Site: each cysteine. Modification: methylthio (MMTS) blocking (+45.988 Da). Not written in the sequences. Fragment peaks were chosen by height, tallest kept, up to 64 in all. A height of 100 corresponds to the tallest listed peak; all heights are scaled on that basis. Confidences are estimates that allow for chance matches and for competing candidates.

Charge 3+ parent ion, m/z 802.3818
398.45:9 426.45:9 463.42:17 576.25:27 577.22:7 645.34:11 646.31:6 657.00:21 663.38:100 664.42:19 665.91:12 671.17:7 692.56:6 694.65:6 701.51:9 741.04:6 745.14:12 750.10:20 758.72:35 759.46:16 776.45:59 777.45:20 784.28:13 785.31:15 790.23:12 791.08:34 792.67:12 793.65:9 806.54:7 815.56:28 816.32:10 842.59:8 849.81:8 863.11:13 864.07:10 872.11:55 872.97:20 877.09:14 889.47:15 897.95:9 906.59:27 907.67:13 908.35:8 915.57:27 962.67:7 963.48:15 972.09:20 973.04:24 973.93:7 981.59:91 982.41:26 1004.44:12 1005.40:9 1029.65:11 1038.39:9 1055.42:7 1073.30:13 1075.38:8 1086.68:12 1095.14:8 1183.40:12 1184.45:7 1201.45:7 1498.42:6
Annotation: y4 = 463.42; y5 +L = 576.25; y6 +S = 663.38; y7 +L = 776.45; y8 +L = 889.47; y9 +D = 1004.44; y10 +A = 1075.38; y14(2+) = 785.31; y15(2+) +D = 842.59; y16(2+) +M = 908.35; y17(2+) +F = 981.59; y18(2+) +I = 1038.39; y19(2+) +N = 1095.14; b10 = 1201.45; b11(2+) +E = 665.91; b12(2+) +A = 701.51; b13(2+) +D = 758.72; b14(2+) +L = 815.56; b15(2+) +L = 872.11; b16(2+) +S = 915.57; b17(2+) +L = 972.09; y6-H2O = 645.34; b9-H2O = 1055.42; b11-H2O(2+) = 657.00; b14-H2O(2+) = 806.54; b15-H2O(2+) = 863.11; b16-H2O(2+) = 906.59; y5+i = 577.22; y6+i = 664.42; y7+i = 777.45; y9+i = 1005.40
Candidate: ESNIFMDHVQEADLLSLDNSK, confident
Modified residues: none
Calculated monoisotopic mass: 2404.1217 Da
Precursor error: +0.8 ppm
Cleavages seen: 14 of 20
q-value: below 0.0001
Species: Bemisia tabaci
Neutral mass: 2404.124 Da
Residues whose order the peaks leave open: E1-S2, H8-Q10, D18-K21

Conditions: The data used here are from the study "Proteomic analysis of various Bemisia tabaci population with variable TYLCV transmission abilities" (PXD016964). Organism: Bemisia tabaci. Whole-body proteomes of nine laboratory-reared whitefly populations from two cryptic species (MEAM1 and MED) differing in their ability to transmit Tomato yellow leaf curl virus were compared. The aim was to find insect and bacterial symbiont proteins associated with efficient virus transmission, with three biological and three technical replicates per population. Proteolytic enzyme: trypsin. Instrument = LTQ Orbitrap Velos. Fragment tolerance: 0.5 m/z.